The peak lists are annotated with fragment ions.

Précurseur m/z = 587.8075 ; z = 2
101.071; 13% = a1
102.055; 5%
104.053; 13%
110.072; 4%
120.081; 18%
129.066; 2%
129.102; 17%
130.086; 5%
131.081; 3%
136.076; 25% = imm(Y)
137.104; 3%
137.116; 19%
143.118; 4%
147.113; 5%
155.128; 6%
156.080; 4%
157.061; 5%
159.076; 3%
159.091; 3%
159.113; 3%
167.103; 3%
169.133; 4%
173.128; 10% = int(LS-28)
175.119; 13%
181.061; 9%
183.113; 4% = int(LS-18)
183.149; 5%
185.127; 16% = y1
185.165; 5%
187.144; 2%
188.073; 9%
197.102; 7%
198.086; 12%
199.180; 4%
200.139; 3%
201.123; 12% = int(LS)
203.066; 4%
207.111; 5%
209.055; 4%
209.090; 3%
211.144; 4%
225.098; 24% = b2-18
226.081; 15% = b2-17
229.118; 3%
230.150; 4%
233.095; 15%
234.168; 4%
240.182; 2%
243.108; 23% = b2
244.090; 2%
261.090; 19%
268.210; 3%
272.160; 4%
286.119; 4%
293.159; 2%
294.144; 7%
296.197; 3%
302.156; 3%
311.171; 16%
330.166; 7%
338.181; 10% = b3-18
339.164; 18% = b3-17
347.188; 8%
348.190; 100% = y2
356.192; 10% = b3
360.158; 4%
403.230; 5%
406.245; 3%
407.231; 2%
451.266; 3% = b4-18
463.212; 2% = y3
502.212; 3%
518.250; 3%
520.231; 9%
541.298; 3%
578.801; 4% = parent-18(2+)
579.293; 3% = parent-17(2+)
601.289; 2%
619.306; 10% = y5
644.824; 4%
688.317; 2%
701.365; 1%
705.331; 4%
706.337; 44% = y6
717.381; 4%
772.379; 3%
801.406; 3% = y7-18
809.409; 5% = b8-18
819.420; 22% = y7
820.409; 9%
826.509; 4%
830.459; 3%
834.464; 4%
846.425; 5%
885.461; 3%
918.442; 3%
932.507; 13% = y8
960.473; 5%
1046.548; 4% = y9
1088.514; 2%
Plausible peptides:
- QNLLSVGDYR[Label:13C(6)15N(4)] 99%
Monoisotopic mass: 1173.6018 Da
Error: -1.1 ppm
Backbone bonds with an ion: 8 of 9
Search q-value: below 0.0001
Species: Homo sapiens
Stretches of unproven order: V6-G7

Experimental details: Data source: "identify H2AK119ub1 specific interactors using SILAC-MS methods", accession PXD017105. Sample: Homo sapiens. The study seeks nuclear proteins that bind specifically to nucleosomes carrying H2A lysine 119 monoubiquitination. Immobilised unmodified H2A or H2AK119ub1 mononucleosomes were incubated with SILAC light or heavy 293T nuclear extracts, and the pull-downs were combined and analysed in forward and label-swapped reverse experiments, each in duplicate. SILAC-labelled 293T nuclear extract; pull-down with biotinylated H2A or H2AK119ub1 mononucleosomes on streptavidin beads; light and heavy eluates combined, in-gel digested; nano-LC-MS/MS on Easy nLC 1000 with Q Exactive. Sample conditions: strain: HEK293T; material: nuclear extract pull-down; extract: mononucleosome pull-down, in-gel digest; bait: H2AK119ub1 mononucleosome and unmodified H2A mononucleosome mixed. The sample was digested using trypsin. The spectra come from Q Exactive, and fragmentation was by HCD.